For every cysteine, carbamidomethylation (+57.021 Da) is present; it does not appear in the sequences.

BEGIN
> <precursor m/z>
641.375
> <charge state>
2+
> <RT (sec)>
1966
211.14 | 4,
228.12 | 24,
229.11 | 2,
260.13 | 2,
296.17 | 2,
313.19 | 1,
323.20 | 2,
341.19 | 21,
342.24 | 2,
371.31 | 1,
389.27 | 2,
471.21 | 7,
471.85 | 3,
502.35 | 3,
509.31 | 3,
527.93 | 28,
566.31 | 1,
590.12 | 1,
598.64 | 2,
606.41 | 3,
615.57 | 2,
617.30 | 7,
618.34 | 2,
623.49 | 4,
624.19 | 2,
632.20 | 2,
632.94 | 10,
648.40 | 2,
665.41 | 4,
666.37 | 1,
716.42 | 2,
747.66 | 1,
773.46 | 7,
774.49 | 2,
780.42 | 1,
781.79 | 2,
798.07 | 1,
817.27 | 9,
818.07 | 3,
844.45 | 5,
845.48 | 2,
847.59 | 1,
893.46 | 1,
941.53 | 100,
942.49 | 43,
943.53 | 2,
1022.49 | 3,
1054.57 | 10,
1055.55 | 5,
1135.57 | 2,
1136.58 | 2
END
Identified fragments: {"b2-17": 211.14, "b2": 228.12, "y2": 260.13, "b3-18": 323.20, "b3": 341.19, "y3": 389.27, "y9^2+": 471.21, "y4": 502.35, "b5": 509.31, "y10^2+": 527.93, "b6": 566.31, "y5": 617.30, "y5 isotope": 618.34, "b7": 665.41, "b7 isotope": 666.37, "y6": 716.42, "y7": 773.46, "y7 isotope": 774.49, "b8": 780.42, "y8": 844.45, "y8 isotope": 845.48, "b9": 893.46, "y9": 941.53, "y9 isotope": 942.49, "b10": 1022.49, "y10": 1054.57, "y10 isotope": 1055.55}
Rank 1: LNLPAGVDIEIK
Confidence: 99%
Modified residues: none | Molecular formula: C58H100N14O18 | Monoisotopic mass: 1280.7340 Da | Intensity explained: 82% | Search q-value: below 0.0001 | Species: Eubacterium limosum | Stretches of unproven order: L1-N2, I11-K12

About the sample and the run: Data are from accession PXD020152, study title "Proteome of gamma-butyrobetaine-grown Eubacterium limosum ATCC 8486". Taxonomy: Eubacterium limosum. Proteome of Eubacterium limosum grown on gamma-butyrobetaine to identify enzymes for its demethylation. Four biological replicate cultures were analyzed; comparison to lactate-grown cells comes from earlier datasets. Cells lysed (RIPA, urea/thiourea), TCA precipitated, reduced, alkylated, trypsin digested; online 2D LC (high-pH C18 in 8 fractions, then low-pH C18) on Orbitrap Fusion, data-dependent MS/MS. Sample conditions: strain: ATCC 8486; genome: CP019962.1; material: cells; treatment: gamma-butyrobetaine as growth substrate; dose: 50 mM; medium: defined anaerobic low salt medium. Peptides were produced with trypsin as the protease. Instrument used: Orbitrap Fusion. MS2 resolution: low (0.5 m/z tolerance).